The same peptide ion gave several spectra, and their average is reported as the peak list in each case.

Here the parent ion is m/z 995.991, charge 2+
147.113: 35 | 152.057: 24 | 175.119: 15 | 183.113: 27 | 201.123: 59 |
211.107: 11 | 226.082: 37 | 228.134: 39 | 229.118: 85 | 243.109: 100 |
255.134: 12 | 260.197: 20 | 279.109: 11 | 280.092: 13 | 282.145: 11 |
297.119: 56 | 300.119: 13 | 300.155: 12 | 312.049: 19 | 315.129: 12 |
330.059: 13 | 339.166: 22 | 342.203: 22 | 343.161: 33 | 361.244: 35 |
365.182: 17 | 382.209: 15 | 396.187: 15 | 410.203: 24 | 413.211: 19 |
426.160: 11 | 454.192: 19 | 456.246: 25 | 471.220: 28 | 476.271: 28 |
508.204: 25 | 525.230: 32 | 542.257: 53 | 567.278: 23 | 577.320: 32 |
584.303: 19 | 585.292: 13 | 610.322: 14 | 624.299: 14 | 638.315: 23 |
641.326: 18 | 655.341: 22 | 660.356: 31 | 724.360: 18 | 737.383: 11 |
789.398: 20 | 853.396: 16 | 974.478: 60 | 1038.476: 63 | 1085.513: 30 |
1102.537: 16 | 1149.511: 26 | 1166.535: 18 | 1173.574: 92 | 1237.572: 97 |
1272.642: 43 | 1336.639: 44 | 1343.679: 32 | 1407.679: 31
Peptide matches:
  IDLNQAVAQGQEM[+15.9949]TDTLK | very high
Molecular formula: C82H139N23O32S
Matched intensity: 72%
Bonds covered: 15 of 17
Order not shown by the fragments: I1-D2, G10-Q11
Annotation:
  243.11 internal-NQ
  1237.57 y11
  1173.57 y11-CH4SO
  229.12 b2
  1038.48 y9
  974.48 y9-CH4SO
  201.12 a2
  297.12 internal-GQE-H2O
  1336.64 y12
  1272.64 y12-CH4SO
  228.13 internal-LN
  361.24 y3
  147.11 y1
  343.16 internal-DLN
  577.32 y5
  1343.68 y13-CH4SO
  660.36 y6-CH4SO
  1407.68 y13
  471.22 internal-DLNQ
  476.27 y4
  1149.51 y10-NH3
  456.25 b4
  567.28 b5-NH3
  638.32 b6-NH3
  655.34 b6
  342.20 b3
  260.20 y2
  789.40 y7-CH4SO
  413.21 internal-NQAV
  584.30 b5
  1166.54 y10
  724.36 y6
  853.40 y7
  1102.54 y10-CH4SO
  315.13 internal-GQE
  737.38 b7-NH3
  211.11 b2-H2O

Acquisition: organism=Escherichia coli. The method of fragmentation was HCD.